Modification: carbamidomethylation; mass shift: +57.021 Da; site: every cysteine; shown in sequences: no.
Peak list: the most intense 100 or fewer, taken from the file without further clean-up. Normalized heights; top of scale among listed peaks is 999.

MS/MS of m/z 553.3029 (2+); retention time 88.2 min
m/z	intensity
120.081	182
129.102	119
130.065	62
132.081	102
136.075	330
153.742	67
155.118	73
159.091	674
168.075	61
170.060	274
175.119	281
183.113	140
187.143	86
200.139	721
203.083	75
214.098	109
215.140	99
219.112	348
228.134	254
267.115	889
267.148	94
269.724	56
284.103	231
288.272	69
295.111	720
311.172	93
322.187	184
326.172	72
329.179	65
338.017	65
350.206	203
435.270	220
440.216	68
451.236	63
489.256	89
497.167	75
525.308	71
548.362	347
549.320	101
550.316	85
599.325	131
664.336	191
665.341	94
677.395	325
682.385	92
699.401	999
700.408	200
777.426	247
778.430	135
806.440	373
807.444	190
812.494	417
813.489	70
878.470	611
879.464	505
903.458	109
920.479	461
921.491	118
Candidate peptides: {"NLTLDQVFR": "99%"}
Modifications: none | Molecular formula: C49H80N14O15 | Theoretical neutral mass: 1104.5928 Da | Precursor mass error: -1.4 ppm | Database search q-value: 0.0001
Assignments: Imm-F at 120.081; y1+ at 175.119; a2+ at 200.139; b2+ at 228.134; b3-H2O+ at 311.172; y2+ at 322.187; b3+ at 329.179; y4+ at 549.320; y5+ at 664.336; y5+ isotope at 665.341; y6+ at 777.426; y6+ isotope at 778.430; y7+ at 878.470

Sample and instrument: Taxon: Cricetulus griseus. Experimental condition: strain: CHO-K1 (monoclonal antibody producing); material: cells; medium: SFM-II; treatment: temperature shift to 31 °C. Digestion protease: trypsin. Fragmentation: HCD; instrument: Orbitrap Eclipse.